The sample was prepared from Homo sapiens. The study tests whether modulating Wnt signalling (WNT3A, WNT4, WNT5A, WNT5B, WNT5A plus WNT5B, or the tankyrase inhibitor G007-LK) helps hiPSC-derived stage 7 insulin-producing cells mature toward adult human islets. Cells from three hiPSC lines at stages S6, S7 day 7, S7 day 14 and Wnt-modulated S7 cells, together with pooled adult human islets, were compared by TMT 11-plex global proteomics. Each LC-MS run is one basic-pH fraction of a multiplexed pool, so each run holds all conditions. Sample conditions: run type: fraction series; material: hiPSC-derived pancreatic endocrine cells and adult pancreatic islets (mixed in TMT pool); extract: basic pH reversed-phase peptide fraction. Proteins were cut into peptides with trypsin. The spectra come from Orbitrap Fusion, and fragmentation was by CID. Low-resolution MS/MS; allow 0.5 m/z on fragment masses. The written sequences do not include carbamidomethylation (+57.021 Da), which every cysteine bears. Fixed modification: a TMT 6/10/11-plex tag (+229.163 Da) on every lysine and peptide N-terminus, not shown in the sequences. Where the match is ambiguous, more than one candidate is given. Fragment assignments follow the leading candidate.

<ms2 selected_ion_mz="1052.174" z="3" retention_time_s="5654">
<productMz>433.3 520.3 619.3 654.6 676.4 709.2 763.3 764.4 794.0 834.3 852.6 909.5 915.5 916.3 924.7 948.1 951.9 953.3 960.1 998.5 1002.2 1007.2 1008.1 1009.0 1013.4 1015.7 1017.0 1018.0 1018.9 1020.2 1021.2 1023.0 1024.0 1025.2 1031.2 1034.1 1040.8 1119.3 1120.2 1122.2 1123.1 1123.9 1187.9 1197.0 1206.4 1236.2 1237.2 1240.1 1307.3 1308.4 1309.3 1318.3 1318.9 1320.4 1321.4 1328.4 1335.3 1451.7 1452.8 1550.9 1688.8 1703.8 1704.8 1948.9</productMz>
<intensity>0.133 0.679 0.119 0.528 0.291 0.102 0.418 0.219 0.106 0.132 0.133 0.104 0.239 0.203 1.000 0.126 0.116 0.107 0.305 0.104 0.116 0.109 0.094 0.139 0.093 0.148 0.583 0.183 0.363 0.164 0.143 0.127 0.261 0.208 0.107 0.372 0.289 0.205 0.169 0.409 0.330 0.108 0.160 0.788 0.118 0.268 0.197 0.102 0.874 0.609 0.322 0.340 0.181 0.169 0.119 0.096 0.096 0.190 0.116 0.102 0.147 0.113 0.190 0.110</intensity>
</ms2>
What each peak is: 520.3 -> y3 +SGK | 619.3 -> y4 +V | 676.4 -> y5 +G | 763.3 -> y6 +S | 834.3 -> y7 +A | 948.1 -> y8 +N | 1119.3 -> y10 +GN | 1206.4 -> y11 +S | 1320.4 -> y12 +N | 1451.7 -> y13 +M | 924.7 -> y17++ | 960.1 -> y18++ +A | 1017.0 -> y19++ +N | 1122.2 -> b8 | 1236.2 -> b9 +N | 1307.3 -> b10 +A | 1703.8 -> b14 | 852.6 -> b14++ | 1018.9 -> b17++ +MNS | 1197.0 -> b21++ | 1240.1 -> b22++ +S | 1318.3 -> b24++ +GV | 433.3 -> y2 or b5++ | 764.4 -> y6 isotope | 1120.2 -> y10 isotope | 1123.1 -> b8 isotope | 1237.2 -> b9 isotope | 1308.4 -> b10 isotope | 1321.4 -> y12 isotope | 1452.8 -> y13 isotope
Likeliest peptide: SNCCNSAVNAPSLVMNSGNNASGVSGK, 0.99
Elemental formula: C120[13C]8H214N38[15N]2O46S3; Calculated monoisotopic mass: 3153.5007 Da; Matched intensity: 63%; Cleavages seen: 13 of 26; Protein match: Ankyrin repeat domain-containing protein 50 (ANKRD50, Q9ULJ7); Position in protein: 41-67; Protein's organism: Homo sapiens; Measured neutral mass: 3153.500 Da